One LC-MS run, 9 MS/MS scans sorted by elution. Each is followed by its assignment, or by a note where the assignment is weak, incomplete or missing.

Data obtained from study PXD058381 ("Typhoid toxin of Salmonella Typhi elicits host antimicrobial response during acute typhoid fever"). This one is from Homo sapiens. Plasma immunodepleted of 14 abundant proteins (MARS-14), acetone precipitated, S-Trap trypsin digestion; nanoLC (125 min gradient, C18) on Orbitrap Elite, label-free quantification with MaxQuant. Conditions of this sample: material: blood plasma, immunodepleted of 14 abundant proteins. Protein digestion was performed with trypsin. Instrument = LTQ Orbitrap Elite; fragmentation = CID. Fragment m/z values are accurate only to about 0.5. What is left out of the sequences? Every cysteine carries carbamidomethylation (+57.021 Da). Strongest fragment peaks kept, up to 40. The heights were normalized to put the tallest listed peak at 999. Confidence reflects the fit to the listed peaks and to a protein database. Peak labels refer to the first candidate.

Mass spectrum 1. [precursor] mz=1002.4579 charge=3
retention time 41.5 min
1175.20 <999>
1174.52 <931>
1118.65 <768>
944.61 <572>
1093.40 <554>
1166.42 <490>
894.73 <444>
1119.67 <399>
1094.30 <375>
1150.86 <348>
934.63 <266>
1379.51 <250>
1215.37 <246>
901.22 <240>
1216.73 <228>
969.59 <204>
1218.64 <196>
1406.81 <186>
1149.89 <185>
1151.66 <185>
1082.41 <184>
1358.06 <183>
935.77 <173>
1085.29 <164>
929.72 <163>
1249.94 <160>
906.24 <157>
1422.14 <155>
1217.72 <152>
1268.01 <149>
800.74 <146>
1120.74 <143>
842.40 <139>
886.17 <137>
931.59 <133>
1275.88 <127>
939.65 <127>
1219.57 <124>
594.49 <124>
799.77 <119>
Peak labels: y5 594.49 | y9 934.63 | y11 1118.65 | y13 1406.81 | y17++ 894.73 | y20++ 1082.41 | y21++ 1150.86 | y22++ 1215.37 | y25+++ 939.65 | b7 842.40 | b14++ 799.77 | b20++ 1093.40 | b21++ 1149.89 | b23++ 1249.94 | b25++ 1379.51 | y9 isotope 935.77 | y11 isotope 1119.67
Possible identities:
1. GMVCQEHSCKPGQVCQPSGGILSCVTK selected as M+1, probability 55%
2. GMVCQEHSCKPGQVCQ[Deamidated]PSGGILSCVTK, probability 15%
3. GMVCQEHSCKPGQ[Deamidated]VCQPSGGILSCVTK, probability 10%
Protein: IgGFc-binding protein (FCGBP, Q9Y6R7) | Position in protein: 1616-1642 | Taxon: Homo sapiens

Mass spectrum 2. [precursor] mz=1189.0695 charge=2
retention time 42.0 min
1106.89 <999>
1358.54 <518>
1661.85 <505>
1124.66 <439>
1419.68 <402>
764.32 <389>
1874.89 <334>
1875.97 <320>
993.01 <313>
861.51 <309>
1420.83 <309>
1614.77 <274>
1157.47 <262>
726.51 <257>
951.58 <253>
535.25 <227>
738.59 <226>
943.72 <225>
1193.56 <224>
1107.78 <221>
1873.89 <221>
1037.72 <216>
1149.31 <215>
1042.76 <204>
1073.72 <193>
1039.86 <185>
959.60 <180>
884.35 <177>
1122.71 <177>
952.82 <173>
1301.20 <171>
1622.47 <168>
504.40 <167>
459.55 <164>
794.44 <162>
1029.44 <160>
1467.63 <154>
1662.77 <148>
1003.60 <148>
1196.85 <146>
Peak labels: y7 764.32 | y13 1419.68 | y15 1661.85 | y17 1873.89 | y20++ 1106.89 | b4 504.40 | y11-H2O 1157.47 | b9-H2O 1037.72 | y13 isotope 1420.83 | y15 isotope 1662.77
Possible identities:
1. [Formyl]-HPLKPDNQPFPQSVSESCPGK, probability 35%

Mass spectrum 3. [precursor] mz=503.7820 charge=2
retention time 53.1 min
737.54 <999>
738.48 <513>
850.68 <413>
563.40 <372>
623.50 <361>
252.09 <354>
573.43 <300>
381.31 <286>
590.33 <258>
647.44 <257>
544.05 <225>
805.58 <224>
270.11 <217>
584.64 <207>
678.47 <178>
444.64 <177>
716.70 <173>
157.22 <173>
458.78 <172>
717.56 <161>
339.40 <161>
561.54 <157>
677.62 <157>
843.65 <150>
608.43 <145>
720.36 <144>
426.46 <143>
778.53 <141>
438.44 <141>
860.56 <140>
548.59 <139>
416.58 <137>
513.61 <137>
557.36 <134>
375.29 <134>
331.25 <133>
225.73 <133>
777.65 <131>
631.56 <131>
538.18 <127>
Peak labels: y3 381.31 | y5 623.50 | y6 737.54 | y7 850.68 | b1 157.22 | b7 860.56 | b5-H2O 608.43 | y6 isotope 738.48
Possible identities:
1. [Formyl]-KLNELSFK, probability 85%
PTMs: formylation on the N-terminus | Theoretical neutral mass: 1005.5495 Da | Explained intensity: 34% | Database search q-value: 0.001 | Protein: Apolipoprotein B-100 (APOB, P04114) | Position in protein: 2403-2410 | Taxon: Homo sapiens

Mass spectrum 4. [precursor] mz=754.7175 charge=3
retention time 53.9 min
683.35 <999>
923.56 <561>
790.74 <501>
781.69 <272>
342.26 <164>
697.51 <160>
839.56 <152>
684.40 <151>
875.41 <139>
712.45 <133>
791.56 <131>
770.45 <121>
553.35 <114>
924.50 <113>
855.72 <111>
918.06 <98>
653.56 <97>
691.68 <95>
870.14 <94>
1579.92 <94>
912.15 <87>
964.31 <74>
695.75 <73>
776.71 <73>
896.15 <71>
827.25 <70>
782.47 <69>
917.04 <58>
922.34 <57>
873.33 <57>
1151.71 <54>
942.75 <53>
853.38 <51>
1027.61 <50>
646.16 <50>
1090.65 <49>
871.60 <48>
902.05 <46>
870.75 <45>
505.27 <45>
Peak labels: y7 683.35 | y7++ 342.26 | y9 839.56 | y16++ 770.45 | y17++ 827.25 | y18++ 855.72 | y19++ 912.15 | y20+++ 646.16 | b6 553.35 | b15++ 712.45 | b17 1579.92 | b17++ 790.74 | y10-NH3 923.56 | y22-H2O+++ 691.68 | b17-H2O++ 781.69 | y15-H2O++ or y22+++ 697.51 | y7 isotope 684.40 | y10-NH3 isotope 924.50
Possible identities:
1. GDPGLIGP[Oxidation]KGDIGETGVPGAEGPR, probability 35%

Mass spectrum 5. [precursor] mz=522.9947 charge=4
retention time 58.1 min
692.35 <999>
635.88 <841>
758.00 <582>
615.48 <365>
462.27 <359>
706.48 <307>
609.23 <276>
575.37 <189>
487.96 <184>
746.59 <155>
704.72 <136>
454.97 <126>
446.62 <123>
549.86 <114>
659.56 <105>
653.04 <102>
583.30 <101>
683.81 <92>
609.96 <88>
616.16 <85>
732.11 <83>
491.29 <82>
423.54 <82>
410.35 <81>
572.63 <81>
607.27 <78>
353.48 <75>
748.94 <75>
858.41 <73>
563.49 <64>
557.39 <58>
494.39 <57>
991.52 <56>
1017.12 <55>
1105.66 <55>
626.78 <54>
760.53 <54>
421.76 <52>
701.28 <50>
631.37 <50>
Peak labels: y4 462.27 | y5 575.37 | y6 706.48 | y7++ 410.35 | y9 991.52 | b9++ 549.86 | b11++ 635.88 | b12++ 692.35 | b13++ 758.00 | b15+++ 572.63 | y5-H2O 557.39 | b11-H2O++ 626.78 | b13-H2O++ 748.94
Possible identities:
1. DDKHEQDMVN[Deamidated]GIMLSVEK, probability 85%
PTMs: deamidation on N10 | Theoretical neutral mass: 2087.9504 Da | Explained intensity: 57% | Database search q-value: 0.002 | Protein: Apolipoprotein B-100 (APOB, P04114) | Position in protein: 743-760 | Taxon: Homo sapiens

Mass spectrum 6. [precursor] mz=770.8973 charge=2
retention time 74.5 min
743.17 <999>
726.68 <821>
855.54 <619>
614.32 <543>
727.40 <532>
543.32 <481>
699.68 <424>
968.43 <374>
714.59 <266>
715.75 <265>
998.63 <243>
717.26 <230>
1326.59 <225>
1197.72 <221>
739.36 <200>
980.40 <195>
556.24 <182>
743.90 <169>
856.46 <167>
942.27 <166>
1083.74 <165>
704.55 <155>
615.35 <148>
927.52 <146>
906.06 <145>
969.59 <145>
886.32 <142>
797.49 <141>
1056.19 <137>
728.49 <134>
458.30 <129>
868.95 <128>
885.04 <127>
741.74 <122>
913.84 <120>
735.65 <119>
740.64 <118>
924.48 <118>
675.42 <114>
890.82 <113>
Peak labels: y5 543.32 | y6 614.32 | y7 727.40 | y8 855.54 | y9 968.43 | y10 1083.74 | y11 1197.72 | y12 1326.59 | y13++ 714.59 | b4 458.30 | b8 927.52 | b9 998.63 | b5-NH3 556.24 | b7-NH3 797.49 | b9-H2O 980.40 | y6 isotope 615.35 | y7 isotope 728.49 | y8 isotope 856.46 | y9 isotope 969.59
Possible identities:
1. ITENDIQIALDD[Dehydrated]AK, probability 45%
2. ITENDIQIALD[Dehydrated]DAK, probability 40%
Localization is not certain.
Protein: Apolipoprotein B-100 (APOB, P04114) | Position in protein: 2151-2164 | Taxon: Homo sapiens

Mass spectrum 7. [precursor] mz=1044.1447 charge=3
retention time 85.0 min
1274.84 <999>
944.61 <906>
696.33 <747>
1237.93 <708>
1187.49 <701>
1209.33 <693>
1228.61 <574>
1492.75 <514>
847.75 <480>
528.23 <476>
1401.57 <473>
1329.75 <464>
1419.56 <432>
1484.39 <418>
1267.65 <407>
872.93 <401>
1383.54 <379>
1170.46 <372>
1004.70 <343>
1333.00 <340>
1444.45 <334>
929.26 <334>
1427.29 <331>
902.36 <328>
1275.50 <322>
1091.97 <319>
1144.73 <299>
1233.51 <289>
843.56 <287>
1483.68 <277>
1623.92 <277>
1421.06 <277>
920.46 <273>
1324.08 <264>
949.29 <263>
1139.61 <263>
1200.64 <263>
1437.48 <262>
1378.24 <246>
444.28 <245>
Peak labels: y5 696.33 | y6 843.56 | y7 944.61 | y9 1187.49 | y10 1274.84 | y11 1437.48 | y13 1623.92 | y15++ 949.29 | y19++ 1170.46 | y23++ 1401.57 | y24++ 1444.45 | b8 920.46 | b15++ 847.75 | b16++ 929.26 | b20++ 1144.73 | b23++ 1333.00 | b25++ 1492.75 | b12-H2O 1329.75 | b23-H2O++ 1324.08 | b25-H2O++ 1483.68
Possible identities:
1. ELSSFIDKGQELCADYSENTFTEYK[Formyl]K, probability 85%
PTMs: formylation on K25 | Theoretical neutral mass: 3129.4125 Da | Explained intensity: 53% | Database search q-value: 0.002 | Protein: Vitamin D-binding protein (GC, P02774) | Position in protein: 395-420 | Taxon: Homo sapiens

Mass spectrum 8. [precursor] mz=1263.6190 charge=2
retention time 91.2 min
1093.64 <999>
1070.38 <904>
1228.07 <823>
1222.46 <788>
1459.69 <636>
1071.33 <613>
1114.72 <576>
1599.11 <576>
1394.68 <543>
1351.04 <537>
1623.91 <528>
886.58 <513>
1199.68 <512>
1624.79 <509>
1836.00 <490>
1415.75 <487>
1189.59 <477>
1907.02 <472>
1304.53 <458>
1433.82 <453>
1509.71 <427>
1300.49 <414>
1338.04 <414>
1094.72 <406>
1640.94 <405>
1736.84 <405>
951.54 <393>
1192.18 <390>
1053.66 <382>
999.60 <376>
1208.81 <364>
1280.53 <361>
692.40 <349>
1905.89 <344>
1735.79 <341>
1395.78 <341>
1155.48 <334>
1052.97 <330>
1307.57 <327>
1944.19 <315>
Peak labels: y8 951.54 | y10 1093.64 | y12 1307.57 | y13 1394.68 | y14 1509.71 | y16 1735.79 | y18 1905.89 | b14 1433.82 | b18 1836.00 | b9-H2O 886.58 | b10-H2O 999.60 | b11-H2O 1114.72 | b14-H2O 1415.75 | y10 isotope 1094.72 | y13 isotope 1395.78 | y16 isotope 1736.84 | y18 isotope 1907.02
Possible identities:
1. EVGTPHGIILDSVDAAFICPGS[Formyl]SR, probability 20%
2. EVGTPHGIILDSVDAAFICPGSS[Formyl]R, probability 20%
Localization is not certain.

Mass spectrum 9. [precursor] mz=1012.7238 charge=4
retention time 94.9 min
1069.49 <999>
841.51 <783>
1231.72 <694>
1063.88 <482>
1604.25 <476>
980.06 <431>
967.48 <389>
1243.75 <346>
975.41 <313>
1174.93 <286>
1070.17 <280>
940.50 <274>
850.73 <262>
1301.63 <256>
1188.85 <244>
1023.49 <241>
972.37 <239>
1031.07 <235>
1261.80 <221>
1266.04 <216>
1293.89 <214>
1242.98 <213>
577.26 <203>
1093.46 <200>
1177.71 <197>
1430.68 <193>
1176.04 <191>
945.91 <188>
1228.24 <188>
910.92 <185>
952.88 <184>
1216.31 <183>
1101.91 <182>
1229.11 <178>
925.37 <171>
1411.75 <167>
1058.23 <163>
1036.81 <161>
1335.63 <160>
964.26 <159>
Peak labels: y7 841.51 | y8 940.50 | y11 1261.80 | y31+++ 1093.46 | b29+++ 1036.81 | b30+++ 1069.49 | b33+++ 1188.85 | b8-NH3 967.48
Possible identities:
1. TDFYKDLTSLGHNENQQGSFSSQGGSSFSVPIFYSSK selected as M+1, probability 75%